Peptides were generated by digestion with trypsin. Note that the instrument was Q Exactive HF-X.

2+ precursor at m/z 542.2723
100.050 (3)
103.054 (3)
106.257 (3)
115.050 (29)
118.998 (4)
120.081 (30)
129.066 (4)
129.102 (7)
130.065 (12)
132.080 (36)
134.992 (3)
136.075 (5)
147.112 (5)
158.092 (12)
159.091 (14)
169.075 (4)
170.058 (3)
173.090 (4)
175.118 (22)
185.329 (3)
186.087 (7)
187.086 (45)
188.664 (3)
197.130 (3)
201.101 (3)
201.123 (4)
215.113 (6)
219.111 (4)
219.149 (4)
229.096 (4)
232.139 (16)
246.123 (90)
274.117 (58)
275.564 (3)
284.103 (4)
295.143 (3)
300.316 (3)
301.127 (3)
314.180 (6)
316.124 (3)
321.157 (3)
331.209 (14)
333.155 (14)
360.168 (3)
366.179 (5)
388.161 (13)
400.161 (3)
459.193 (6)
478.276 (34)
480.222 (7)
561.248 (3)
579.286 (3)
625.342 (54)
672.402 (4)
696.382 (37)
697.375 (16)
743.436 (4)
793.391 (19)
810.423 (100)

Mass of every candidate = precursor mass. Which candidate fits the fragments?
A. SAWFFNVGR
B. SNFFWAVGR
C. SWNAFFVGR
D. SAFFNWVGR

The answer is C.

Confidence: near certain
Annotated peaks: {"120.081": "Imm-F", "158.092": "y1-NH3", "159.091": "Imm-W", "175.118": "y1", "186.087": "NA internal", "215.113": "y2-NH3", "219.111": "AF internal", "232.139": "y2", "246.123": "a2", "274.117": "b2", "295.143": "FF internal", "301.127": "WN internal", "314.180": "y3-NH3", "331.209": "y3", "333.155": "NAF internal", "360.168": "a3", "366.179": "AFF internal", "388.161": "b3", "459.193": "b4", "478.276": "y4", "480.222": "NAFF internal", "625.342": "y5", "696.382": "y6", "793.391": "y7-NH3", "810.423": "y7"}